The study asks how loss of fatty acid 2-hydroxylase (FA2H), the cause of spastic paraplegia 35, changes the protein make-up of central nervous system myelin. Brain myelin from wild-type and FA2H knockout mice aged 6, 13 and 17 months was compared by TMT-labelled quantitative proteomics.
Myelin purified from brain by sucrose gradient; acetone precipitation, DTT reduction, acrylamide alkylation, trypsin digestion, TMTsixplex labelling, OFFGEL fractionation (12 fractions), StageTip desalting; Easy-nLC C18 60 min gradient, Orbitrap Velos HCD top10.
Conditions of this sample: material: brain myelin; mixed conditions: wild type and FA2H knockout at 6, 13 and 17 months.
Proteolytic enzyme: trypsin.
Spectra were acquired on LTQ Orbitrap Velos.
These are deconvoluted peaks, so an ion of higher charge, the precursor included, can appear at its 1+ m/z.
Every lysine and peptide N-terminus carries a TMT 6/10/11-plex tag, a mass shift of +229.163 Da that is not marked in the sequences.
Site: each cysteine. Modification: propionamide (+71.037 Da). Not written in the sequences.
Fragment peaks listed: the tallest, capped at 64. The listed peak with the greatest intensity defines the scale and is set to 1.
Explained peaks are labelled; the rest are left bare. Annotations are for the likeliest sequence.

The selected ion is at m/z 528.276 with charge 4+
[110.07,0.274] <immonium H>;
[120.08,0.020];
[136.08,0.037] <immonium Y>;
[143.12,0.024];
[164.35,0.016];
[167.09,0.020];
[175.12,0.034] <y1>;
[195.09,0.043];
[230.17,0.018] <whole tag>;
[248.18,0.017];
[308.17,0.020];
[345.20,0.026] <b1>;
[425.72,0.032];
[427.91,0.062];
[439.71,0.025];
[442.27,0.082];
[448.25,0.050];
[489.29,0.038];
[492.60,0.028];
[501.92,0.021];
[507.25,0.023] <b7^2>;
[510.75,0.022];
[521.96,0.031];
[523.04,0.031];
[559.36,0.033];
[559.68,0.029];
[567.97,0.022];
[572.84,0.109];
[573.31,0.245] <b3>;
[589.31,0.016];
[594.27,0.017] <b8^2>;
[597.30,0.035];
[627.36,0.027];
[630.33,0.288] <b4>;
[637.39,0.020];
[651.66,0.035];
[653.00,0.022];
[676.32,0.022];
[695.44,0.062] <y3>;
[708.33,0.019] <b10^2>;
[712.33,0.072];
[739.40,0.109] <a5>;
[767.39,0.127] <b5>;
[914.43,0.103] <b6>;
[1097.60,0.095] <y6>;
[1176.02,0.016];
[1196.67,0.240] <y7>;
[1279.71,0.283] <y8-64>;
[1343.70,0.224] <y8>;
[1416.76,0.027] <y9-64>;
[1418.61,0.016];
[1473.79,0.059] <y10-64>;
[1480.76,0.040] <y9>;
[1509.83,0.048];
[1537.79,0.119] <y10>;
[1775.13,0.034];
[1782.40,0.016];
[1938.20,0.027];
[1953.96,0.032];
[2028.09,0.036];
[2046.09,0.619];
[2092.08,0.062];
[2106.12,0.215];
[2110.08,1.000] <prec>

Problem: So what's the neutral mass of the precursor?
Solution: 2109.075 Da, found by subtracting 1.00728 from the m/z and multiplying the difference by 4.

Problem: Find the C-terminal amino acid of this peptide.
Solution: Arginine, written R.

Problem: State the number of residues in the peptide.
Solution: 13 residues.

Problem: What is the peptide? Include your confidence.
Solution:
#1 DIDGHM(ox)VCLDKYR: 99%